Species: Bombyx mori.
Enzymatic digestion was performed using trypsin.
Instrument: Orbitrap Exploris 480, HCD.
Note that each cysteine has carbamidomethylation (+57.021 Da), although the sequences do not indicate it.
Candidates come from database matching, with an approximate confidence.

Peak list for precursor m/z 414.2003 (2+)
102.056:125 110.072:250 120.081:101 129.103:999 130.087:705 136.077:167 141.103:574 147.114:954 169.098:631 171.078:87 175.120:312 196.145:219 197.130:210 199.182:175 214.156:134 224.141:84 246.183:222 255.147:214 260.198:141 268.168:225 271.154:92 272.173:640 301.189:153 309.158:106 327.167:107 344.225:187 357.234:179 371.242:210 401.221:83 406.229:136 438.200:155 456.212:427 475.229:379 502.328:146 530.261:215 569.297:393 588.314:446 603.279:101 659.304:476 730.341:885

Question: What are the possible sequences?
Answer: {"PAEEEPR": "very strong, 99%"}

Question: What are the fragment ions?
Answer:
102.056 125 immonium E
110.072 250 unassigned
120.081 101 unassigned
129.103 999 unassigned
130.087 705 unassigned
136.077 167 unassigned
141.103 574 a2
147.114 954 unassigned
169.098 631 b2
171.078 87 unassigned
175.120 312 y1
196.145 219 unassigned
197.130 210 unassigned
199.182 175 unassigned
214.156 134 unassigned
224.141 84 unassigned
246.183 222 unassigned
255.147 214 y2-NH3
260.198 141 unassigned
268.168 225 unassigned
271.154 92 unassigned
272.173 640 y2
301.189 153 unassigned
309.158 106 unassigned
327.167 107 unassigned
344.225 187 unassigned
357.234 179 unassigned
371.242 210 unassigned
401.221 83 y3
406.229 136 unassigned
438.200 155 unassigned
456.212 427 unassigned
475.229 379 unassigned
502.328 146 unassigned
530.261 215 y4
569.297 393 unassigned
588.314 446 unassigned
603.279 101 unassigned
659.304 476 y5
730.341 885 y6

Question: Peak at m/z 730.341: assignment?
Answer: m/z: 730.341 | Ion: y6 | Description: the last 6 residues (AEEEPR), charge 1+

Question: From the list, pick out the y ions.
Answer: y1, y2, y3, y4, y5 and y6.

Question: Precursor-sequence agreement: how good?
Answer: Error in ppm: +4.8 (calculated m/z 414.1983).